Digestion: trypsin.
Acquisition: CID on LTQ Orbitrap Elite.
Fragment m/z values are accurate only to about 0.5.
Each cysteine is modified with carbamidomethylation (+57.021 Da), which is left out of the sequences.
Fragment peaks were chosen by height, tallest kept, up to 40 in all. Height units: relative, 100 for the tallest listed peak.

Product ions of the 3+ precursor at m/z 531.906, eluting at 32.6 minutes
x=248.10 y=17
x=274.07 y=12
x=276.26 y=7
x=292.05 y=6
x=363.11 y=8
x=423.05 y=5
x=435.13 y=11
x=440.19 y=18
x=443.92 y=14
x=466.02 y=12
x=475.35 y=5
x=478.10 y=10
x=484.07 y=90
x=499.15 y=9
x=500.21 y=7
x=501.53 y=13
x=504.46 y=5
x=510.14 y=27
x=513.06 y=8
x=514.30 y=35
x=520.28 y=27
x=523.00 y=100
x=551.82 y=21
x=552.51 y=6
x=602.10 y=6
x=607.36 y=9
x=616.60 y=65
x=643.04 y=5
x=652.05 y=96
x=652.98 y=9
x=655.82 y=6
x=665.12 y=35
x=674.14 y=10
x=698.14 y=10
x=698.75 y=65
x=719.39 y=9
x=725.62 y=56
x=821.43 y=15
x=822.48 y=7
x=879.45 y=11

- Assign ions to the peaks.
  248.10 = y2 +TK, 443.92 = y8²⁺, 501.53 = y9²⁺ +D, 551.82 = y10²⁺ +T, 652.05 = y12²⁺ +AE, 725.62 = y13²⁺ +F, 484.07 = y13³⁺, 513.06 = y14³⁺ +S, 292.05 = b3 +GSF, 674.14 = b13²⁺, 274.07 = b3-H2O, 607.36 = b12-H2O²⁺ or y11-H2O²⁺, 616.60 = y11²⁺ or b12²⁺

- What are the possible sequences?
  GSFAETDEHTGVDTK
ID confidence: 0.99

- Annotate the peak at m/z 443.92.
  m/z: 443.92 | Ion: y8²⁺ | Description: the last 8 residues (EHTGVDTK), charge 2+

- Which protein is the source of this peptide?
  Protein FAM9C (FAM9C, Q8IZT9), residues 51 to 65.